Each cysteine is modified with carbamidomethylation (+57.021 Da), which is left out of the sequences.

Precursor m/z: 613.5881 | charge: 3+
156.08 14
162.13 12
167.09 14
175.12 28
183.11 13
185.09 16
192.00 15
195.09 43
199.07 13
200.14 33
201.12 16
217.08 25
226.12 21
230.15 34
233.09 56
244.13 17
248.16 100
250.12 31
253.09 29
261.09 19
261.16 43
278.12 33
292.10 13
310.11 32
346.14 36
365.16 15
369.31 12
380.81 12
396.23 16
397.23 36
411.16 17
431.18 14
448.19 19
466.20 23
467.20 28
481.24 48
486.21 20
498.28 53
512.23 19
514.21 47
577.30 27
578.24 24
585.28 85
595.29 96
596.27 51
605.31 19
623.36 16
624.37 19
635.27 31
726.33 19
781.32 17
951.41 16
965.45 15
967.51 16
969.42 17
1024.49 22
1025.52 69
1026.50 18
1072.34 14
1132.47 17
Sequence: YNYEHYENNMGYNK
Probability correct: 99%
Could also be: none found
Modified residues: none
Elemental formula: C81H107N21O27S
Backbone bonds with an ion: 7 of 13
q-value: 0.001
Measured neutral mass: 1837.742 Da
Residues whose order the peaks leave open: Y1-N2, Y3-E4, E7-N8, N9-M10, G11-Y12, N13-K14
Annotation:
mz,ion
244.13,y2-NH3
250.12,a2
261.09,b2-NH3
261.16,y2
278.12,b2
481.24,y4
635.27,y10²⁺
726.33,y6
781.32,y12²⁺
951.41,y8-H2O
969.42,y8
1132.47,y9

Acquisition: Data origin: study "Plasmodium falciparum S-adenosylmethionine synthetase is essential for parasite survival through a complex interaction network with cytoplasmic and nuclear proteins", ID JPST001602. Experimental condition: organism: Plasmodium falciparum; strain: NF54; extract: streptavidin pull-down of biotinylated proteins; method: nanoLC-MS/MS Orbitrap Exploris 480 DDA positive mode. The proteins had been digested by trypsin. The data were collected using HCD fragmentation.